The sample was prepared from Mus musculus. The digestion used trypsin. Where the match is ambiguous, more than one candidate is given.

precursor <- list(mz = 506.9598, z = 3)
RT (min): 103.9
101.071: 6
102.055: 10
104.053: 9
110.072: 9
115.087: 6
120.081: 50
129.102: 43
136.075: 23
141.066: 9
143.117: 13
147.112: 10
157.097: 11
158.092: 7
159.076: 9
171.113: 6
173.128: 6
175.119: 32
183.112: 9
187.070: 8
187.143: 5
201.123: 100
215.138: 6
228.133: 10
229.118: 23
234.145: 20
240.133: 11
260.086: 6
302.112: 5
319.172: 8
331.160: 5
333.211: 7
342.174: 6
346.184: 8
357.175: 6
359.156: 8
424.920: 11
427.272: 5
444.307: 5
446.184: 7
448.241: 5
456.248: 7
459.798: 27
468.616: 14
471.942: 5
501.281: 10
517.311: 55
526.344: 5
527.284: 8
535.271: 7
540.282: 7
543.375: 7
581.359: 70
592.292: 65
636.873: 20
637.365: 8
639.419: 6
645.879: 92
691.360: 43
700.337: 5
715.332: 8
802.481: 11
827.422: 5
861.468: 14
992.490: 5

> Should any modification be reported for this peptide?
No, none.

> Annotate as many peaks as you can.
175.119 = y1+, 444.307 = y3+, 543.375 = y4+, 459.798 = y7++, 517.311 = y8++, 581.359 = y9++, 645.879 = y10++, 468.616 = y11+++, 229.118 = b2+, 158.092 = y1-NH3+, 526.344 = y4-NH3+, 636.873 = y10-H2O++, 637.365 = y10-NH3++, 201.123 = a2+, 501.281 = prec-NH3+++, 102.055 = imm(E), 136.075 = imm(Y)

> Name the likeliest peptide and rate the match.
DLEKDVYLVIRR
Assignment confidence: firm, 99%
Likely also present: ADIGVAMGIVGSDVSK [z=3] - 147.112 = y1+, 187.070 = b2+, 234.145 = y2+, 333.211 = y3+, 357.175 = b4+, 448.241 = y4+, 456.248 = b5+, 527.284 = b6+, 535.271 = y5+, 592.292 = y6+, 691.360 = y7+, 861.468 = y9+